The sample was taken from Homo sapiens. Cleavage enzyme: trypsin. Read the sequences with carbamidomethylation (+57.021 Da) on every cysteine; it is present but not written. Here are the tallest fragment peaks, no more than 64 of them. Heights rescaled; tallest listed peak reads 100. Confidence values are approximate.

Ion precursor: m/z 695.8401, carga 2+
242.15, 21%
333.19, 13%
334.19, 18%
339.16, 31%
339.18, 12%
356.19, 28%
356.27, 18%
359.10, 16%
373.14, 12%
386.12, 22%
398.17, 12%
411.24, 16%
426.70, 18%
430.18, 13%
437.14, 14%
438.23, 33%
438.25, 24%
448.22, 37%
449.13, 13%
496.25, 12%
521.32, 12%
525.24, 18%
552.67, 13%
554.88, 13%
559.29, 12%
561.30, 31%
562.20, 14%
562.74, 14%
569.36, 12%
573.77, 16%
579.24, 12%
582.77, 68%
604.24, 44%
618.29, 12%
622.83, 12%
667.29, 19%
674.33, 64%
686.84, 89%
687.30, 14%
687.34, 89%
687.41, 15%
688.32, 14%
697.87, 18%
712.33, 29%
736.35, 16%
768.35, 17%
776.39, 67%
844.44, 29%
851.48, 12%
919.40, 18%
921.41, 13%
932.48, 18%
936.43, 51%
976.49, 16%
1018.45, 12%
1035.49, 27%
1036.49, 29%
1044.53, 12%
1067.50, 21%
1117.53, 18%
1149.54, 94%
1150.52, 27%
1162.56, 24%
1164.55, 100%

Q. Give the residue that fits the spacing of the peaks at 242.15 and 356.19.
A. The distance between the peaks is 114.04, which fits the residue mass of asparagine (N), 114.04.

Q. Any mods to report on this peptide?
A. No, none.

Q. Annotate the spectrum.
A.
242.15 b2
333.19 y2
339.16 b3-17
356.19 b3
438.23 b4-17
448.22 y3
561.30 y4
686.84 precursor-18^2
687.34 precursor-17^2
776.39 y6
919.40 y7-17
936.43 y7
1018.45 y8-17
1035.49 y8
1036.49 y8 isotope
1149.54 y9

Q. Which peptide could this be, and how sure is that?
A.
  QINVCSQLDWK (0.99)

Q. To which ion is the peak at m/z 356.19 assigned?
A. The signal at m/z 356.19 is annotated b3: the first 3 residues (QIN), charge 1+.

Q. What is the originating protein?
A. Nuclear pore complex protein Nup98-Nup96 (NUP98, P52948), residues 1415 to 1425.